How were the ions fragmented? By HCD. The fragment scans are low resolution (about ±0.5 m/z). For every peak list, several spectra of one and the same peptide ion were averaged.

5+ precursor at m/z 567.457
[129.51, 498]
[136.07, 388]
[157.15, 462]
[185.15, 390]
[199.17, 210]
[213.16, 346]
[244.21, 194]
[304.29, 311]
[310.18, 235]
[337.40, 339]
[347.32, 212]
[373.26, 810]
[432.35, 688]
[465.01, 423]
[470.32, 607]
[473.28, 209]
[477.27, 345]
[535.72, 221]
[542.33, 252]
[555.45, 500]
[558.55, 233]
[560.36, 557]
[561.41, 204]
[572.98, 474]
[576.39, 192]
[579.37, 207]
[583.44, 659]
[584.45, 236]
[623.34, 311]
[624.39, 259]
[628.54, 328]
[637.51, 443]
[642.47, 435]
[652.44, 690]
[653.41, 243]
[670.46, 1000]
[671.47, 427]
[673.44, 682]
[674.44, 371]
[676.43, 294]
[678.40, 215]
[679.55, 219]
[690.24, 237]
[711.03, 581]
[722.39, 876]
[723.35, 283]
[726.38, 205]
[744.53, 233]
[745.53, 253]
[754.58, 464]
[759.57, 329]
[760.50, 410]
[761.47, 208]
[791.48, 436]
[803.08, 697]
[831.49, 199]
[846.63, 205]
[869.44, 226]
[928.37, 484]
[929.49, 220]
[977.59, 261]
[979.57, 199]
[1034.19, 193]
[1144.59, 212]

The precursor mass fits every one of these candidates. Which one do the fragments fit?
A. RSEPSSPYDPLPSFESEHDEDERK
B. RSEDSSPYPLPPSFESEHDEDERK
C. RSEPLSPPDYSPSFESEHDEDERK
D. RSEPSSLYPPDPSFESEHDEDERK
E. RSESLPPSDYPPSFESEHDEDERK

C. Series b and y, matched ions: 18 for A, 16 for B, 22 for C, 17 for D and 18 for E.

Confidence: firm, 99%
Peaks accounted for: 432.35 y3, 676.43 y5, 791.48 y6, 465.01 y7²⁺, 1144.59 y9, 572.98 y9²⁺, 637.51 y10²⁺, 711.03 y11²⁺, 754.58 y12²⁺, 803.08 y13²⁺, 535.72 y13³⁺, 846.63 y14²⁺, 1034.19 y17²⁺, 722.39 y18³⁺, 244.21 b2, 373.26 b3, 470.32 b4, 583.44 b5, 670.46 b6, 979.57 b9, 652.44 b6-H2O, 928.37 y7 or y15²⁺, 136.07 immonium Y, 584.45 b5 iso1, 671.47 b6 iso1